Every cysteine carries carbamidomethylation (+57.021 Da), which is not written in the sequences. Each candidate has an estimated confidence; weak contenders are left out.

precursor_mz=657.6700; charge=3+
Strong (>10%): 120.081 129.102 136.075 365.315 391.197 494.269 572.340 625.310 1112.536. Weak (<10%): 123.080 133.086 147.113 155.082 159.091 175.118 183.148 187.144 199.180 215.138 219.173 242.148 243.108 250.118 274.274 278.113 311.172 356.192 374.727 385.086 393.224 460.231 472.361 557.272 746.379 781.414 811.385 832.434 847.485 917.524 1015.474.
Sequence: NYIIQNIPGFWMTAFR 99%
Chemical formula: C94H135N23O22S
Matched intensity: 50%
Backbone bonds with an ion: 10 of 15
Protein match: Testis-specific Y-encoded-like protein 1 (TSPYL1, Q9H0U9)
Taxon: Homo sapiens
Residues whose order the peaks leave open: N1-Y2, I4-N6, G9-F10, A14-F15
Peak annotations: y1 = 175.118; y3 = 393.224; y4 = 494.269; y5 = 625.310; y6 = 811.385; y8 = 1015.474; y9 = 1112.536; b2 = 278.113; b3 = 391.197; b6 = 746.379; a2 = 250.118; internal PG = 155.082; internal IQ = 242.148; internal QN = 243.108; internal IQN = 356.192; imm. F = 120.081; imm. Y = 136.075; imm. W = 159.091

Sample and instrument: Sampled organism(s): Homo sapiens. Sample conditions: run type: fraction series; strain: HEK293; material: cells; dose: 1 mg peptide; fraction: 06. Proteins were subjected to digestion with trypsin. These are HCD spectra.